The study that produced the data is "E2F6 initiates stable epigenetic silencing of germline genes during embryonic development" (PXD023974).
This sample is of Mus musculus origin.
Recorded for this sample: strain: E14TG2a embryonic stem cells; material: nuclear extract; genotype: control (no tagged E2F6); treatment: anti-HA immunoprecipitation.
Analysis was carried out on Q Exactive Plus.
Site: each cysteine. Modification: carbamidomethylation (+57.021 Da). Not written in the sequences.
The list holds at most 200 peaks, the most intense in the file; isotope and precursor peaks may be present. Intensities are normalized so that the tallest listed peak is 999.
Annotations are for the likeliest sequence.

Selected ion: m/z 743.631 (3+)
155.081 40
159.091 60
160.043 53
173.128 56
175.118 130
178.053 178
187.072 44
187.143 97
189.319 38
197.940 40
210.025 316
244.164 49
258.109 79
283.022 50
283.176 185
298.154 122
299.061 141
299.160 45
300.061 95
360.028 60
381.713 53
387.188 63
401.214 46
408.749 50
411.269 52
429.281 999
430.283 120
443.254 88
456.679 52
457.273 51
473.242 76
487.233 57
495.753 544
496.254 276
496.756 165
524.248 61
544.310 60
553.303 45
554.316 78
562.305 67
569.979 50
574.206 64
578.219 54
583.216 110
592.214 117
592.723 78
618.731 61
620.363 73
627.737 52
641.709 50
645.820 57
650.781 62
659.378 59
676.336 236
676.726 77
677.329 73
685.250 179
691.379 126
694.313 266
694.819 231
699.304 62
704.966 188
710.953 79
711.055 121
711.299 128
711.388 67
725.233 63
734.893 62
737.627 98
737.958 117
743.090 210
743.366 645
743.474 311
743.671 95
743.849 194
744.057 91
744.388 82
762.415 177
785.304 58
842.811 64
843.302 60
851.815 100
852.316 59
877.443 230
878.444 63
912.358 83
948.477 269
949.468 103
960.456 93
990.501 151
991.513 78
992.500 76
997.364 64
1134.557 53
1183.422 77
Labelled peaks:
429.281	y4
544.310	y5
691.379	y6
762.415	y7
381.713	y7(2+)
877.443	y8
948.477	y9
1134.557	y11
387.188	b3
524.248	b4
676.726	b11(2+)
843.302	b14(2+)
411.269	y4-18
997.364	b8-98
1183.422	b10-98
592.214	b10-98(2+)
627.737	b11-98(2+)
685.250	b12-98(2+)
725.233	b12-18(2+)
851.815	b15-98(2+)
496.254	a4
737.627	precursor-18(3+)
258.109	internal GEA
283.176	internal PGK
430.283	y4 iso1
592.723	b10-98(2+) iso1
737.958	precursor-18(3+) iso1
852.316	b15-98(2+) iso1
878.444	y8 iso1
949.468	y9 iso1
Rank 1: EKEHCDS[Phospho]EGEADAFDPGKK
Confidence: firm
PTMs: phosphorylation on S7; Chemical formula: C88H134N25O39PS; Backbone bonds with an ion: 9 of 18; Protein's organism: Mus musculus; Precursor neutral mass: 2227.871 Da; Residues whose order the peaks leave open: E1-E3, C5-E8, G9-E10, P16-K19